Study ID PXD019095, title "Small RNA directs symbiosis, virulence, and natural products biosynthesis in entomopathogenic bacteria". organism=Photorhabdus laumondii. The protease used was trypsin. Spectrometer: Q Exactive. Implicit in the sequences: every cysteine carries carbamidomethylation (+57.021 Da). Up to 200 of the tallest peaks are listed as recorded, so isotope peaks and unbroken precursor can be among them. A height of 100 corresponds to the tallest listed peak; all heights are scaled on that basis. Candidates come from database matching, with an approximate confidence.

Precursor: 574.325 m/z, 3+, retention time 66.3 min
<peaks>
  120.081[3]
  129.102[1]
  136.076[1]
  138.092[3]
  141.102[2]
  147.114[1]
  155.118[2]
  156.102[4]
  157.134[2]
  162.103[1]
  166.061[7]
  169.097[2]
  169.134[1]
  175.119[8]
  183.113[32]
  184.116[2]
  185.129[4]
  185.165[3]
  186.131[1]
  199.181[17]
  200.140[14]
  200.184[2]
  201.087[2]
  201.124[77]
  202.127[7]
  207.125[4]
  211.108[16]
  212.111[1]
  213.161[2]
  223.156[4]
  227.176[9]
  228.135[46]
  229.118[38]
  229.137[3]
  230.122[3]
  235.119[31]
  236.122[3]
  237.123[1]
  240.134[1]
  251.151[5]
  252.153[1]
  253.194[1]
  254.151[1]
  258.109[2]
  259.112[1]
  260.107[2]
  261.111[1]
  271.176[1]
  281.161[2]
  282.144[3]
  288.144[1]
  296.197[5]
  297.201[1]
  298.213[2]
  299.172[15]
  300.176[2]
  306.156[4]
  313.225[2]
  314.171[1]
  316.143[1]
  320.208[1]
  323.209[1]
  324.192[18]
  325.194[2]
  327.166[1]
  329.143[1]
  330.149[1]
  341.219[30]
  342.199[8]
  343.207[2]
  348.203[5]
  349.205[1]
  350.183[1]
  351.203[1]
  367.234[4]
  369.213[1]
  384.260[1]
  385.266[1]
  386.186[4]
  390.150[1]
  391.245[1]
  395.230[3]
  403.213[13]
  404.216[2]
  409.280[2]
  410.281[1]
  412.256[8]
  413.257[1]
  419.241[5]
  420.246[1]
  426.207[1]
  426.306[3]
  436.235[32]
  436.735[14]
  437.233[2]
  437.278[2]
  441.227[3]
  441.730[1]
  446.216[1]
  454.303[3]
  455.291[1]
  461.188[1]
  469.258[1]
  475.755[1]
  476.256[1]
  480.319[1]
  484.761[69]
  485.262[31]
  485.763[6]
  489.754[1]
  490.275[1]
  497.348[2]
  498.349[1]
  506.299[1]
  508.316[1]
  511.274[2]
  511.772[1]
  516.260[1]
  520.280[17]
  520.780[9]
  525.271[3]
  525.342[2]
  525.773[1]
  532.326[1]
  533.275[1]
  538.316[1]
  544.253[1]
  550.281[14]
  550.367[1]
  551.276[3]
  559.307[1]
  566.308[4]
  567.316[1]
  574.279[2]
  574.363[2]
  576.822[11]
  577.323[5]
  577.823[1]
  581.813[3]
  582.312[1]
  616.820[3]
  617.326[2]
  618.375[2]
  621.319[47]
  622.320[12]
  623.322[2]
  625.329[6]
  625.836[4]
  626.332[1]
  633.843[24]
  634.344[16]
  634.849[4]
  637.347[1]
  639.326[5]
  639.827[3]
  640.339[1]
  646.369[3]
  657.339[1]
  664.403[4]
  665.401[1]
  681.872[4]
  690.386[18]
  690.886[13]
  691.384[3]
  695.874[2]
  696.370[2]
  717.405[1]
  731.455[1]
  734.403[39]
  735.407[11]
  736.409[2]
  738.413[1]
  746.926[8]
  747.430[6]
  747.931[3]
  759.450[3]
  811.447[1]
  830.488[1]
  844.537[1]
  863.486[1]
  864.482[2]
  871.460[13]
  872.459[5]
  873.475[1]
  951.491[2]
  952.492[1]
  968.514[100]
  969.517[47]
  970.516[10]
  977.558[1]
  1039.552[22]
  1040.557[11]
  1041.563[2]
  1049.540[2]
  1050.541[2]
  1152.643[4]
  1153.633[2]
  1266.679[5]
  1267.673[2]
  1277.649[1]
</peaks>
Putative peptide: EVLLNLAPHIAFPMR
Match confidence: confident
PTMs: none
Chemical formula: C80H129N21O19S
Calculated monoisotopic mass: 1719.9494 Da
Bonds covered: 12 of 14
Protein: Glycerol-3-phosphate dehydrogenase (GPY51_18665, A0A6L9JSN5)
Protein positions: 72-86
Species: Photorhabdus laumondii
Observed mass: 1719.953 Da
Order not shown by the fragments: E1-V2, P13-M14
Ion assignments:
ion	m/z
Imm-F	120.081
int. AP-CO	141.102
int. LA-CO	157.134
int. AP	169.097
y1	175.119
int. LA	185.129
int. VL-CO	185.165
int. LA isotope	186.131
int. LL-CO	199.181
int. LN-CO	200.140
int. LL-CO isotope	200.184
a2	201.124
a2 isotope	202.127
int. PH-CO	207.125
b2-H2O	211.108
b2-H2O isotope	212.111
int. VL	213.161
int. HI-CO	223.156
int. LL	227.176
int. LN	228.135
b2	229.118
int. LN isotope	229.137
b2 isotope	230.122
int. PH	235.119
int. PH isotope	236.122
int. PH 2nd isotope	237.123
int. HI	251.151
int. HI isotope	252.153
y2-H2O	288.144
int. NLA	299.172
int. NLA isotope	300.176
int. APH	306.156
b3-H2O	324.192
b3-H2O isotope	325.194
int. LLN	341.219
int. PHI	348.203
int. PHI isotope	349.205
y3-NH3	386.186
y3	403.213
y3 isotope	404.216
int. LNLA	412.256
int. LNLA isotope	413.257
int. LAPH	419.241
int. LAPH isotope	420.246
y7++	436.235
y7++ isotope	436.735
y7++ 2nd isotope	437.233
b4-H2O	437.278
int. LLNL	454.303
b4	455.291
int. HIAF	469.258
y8++	484.761
y8++ isotope	485.262
y8++ 2nd isotope	485.763
y9++	520.280
y9++ isotope	520.780
y4	550.281
y4 isotope	551.276
int. PHIAF	566.308
int. PHIAF isotope	567.316
y10++	576.822
y10++ isotope	577.323
y10++ 2nd isotope	577.823
y5	621.319
y5 isotope	622.320
y5 2nd isotope	623.322
y11-NH3++	625.329
y11-NH3++ isotope	625.836
y11-NH3++ 2nd isotope	626.332
y11++	633.843
y11++ isotope	634.344
y11++ 2nd isotope	634.849
b6-H2O	664.403
b6-H2O isotope	665.401
y12-NH3++	681.872
y12++	690.386
y12++ isotope	690.886
y12++ 2nd isotope	691.384
y6	734.403
y6 isotope	735.407
y6 2nd isotope	736.409
y13-NH3++	738.413
y13++	746.926
y13++ isotope	747.430
y13++ 2nd isotope	747.931
y7	871.460
y7 isotope	872.459
y7 2nd isotope	873.475
y8-NH3	951.491
y8-NH3 isotope	952.492
y8	968.514
y8 isotope	969.517
y8 2nd isotope	970.516
y9	1039.552
y9 isotope	1040.557
y9 2nd isotope	1041.563
y10	1152.643
y10 isotope	1153.633
y11	1266.679
y11 isotope	1267.673